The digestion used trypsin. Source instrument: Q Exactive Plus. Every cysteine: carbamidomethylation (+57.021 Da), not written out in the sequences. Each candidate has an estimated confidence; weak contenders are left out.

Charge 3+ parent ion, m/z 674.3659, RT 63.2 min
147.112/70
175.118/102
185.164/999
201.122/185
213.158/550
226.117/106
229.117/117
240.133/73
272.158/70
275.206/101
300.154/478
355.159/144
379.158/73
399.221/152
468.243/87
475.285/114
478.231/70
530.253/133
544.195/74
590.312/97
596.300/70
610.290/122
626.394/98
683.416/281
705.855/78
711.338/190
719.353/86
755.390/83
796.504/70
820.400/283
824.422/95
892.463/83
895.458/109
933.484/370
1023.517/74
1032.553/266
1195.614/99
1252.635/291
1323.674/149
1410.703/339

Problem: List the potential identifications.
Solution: VLADIVSAGYVLTEDAEKK (confident)

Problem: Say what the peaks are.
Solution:
- y(1), 147.11
- a(2), 185.16
- int(DI-28), 201.12
- b(2), 213.16
- int(DI), 229.12
- y(2), 275.21
- int(LAD), 300.15
- int(SAGY), 379.16
- b(4), 399.22
- y(4), 475.29
- y(5), 590.31
- y(13)^2+, 705.86
- y(6), 719.35
- y(14)^2+, 755.39
- y(7), 820.40
- y(8), 933.48
- y(9), 1032.55
- y(10), 1195.61
- y(11), 1252.64
- y(12), 1323.67
- y(13), 1410.70
Probably mixed in: TSQNVPQELQALTSFSGGR (3+, m/z 674.01): y(1) 175.12, b(5) 530.25, y(6) 610.29, y(7) 711.34, y(8) 824.42, y(9) 895.46, y(10) 1023.52